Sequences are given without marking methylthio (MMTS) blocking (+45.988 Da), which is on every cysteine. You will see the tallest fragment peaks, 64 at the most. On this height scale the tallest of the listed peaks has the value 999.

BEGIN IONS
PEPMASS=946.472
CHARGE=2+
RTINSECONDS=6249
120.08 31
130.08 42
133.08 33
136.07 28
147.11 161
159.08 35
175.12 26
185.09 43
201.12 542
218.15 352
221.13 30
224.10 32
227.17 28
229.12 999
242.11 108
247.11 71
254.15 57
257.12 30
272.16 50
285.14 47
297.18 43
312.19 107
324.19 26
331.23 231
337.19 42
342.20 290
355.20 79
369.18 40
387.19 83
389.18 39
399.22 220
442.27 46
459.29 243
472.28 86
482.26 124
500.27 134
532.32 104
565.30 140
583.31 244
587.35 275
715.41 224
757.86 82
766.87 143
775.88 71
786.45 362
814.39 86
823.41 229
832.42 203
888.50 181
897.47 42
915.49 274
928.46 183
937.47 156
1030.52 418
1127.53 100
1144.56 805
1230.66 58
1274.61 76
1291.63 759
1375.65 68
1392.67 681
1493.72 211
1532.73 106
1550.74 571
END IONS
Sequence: DLLGTTFNDEAQQQLAK
Confidence: 99%
Chemical formula: C81H130N22O30 | Calculated mass: 1890.9323 Da | Explained intensity: 85% | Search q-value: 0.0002 | Source protein: GLOBIN domain-containing protein (HPBE_LOCUS21819, A0A183GH14) | Residues: 157-173 | Neutral mass: 1890.929 Da | Residues the ladder does not order: D1-L2
Matched peaks:
imm F 120.08
y1 147.11
internal-GT 159.08
a2 201.12
y2 218.15
internal-LL 227.17
b2 229.12
internal-LGT-18 254.15
internal-QQ 257.12
internal-LGT 272.16
b3-18 324.19
y3 331.23
b3 342.20
b4 399.22
y4-17 442.27
y4 459.29
a5 472.28
b5-18 482.26
b5 500.27
b6-18 583.31
y5 587.35
y6 715.41
y14-18(2+) 766.87
y14(2+) 775.88
y7 786.45
y15-18(2+) 823.41
y15(2+) 832.42
y8-18 897.47
y8 915.49
prec-18(2+) 937.47
y9 1030.52
y10-17 1127.53
y10 1144.56
y11-17 1274.61
y11 1291.63
y12-17 1375.65
y12 1392.67
y13 1493.72
y14-18 1532.73
y14 1550.74

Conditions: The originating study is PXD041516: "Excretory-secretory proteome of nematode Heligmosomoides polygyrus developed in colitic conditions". The sample material stems from Heligmosomoides polygyrus bakeri. Digested with trypsin. Spectra were acquired on LTQ Orbitrap Elite.